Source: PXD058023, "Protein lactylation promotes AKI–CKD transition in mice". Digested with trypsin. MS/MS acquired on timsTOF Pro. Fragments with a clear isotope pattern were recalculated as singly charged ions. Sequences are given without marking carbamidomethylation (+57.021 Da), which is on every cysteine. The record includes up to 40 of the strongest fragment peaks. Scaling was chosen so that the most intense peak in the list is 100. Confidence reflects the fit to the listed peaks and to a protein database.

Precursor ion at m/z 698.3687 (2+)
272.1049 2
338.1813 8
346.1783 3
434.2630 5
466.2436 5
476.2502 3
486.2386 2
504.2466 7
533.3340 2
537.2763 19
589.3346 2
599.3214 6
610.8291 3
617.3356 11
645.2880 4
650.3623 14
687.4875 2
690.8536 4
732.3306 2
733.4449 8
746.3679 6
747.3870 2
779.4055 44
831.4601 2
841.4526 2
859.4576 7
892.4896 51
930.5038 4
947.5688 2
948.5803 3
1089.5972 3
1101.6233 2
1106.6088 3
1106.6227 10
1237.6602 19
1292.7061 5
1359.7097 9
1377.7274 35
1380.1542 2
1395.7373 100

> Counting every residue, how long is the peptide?
Length: 11 residues.

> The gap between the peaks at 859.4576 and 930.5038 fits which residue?
The two peaks differ by 71.0462; this matches alanine (A), residue mass 71.0371.

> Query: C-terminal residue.
Arginine (R)

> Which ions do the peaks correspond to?
y2 +YR (338.18); y3 +Q (466.24); y4 +A (537.28); y5 +L (650.36); y6 +E (779.41); y7 +L (892.49); y8 +K[+86.0368] (1106.62); y9 +M (1237.66); b4 (504.25); b5 +L (617.34); b6 +E (746.37); b7 +L (859.46); b8 +A (930.50); y8-NH3 (1089.60); y9-NH3 2+ (610.83); b3-H2O (272.10); b4-H2O (486.24); b5-H2O (599.32); b7-H2O (841.45); a4 (476.25); a5 (589.33); a7 (831.46); prec (1395.74); internal MK[+86.0368] (346.18)

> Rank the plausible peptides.
GTMK[+86.0368]LELAQYR
Match confidence: 90%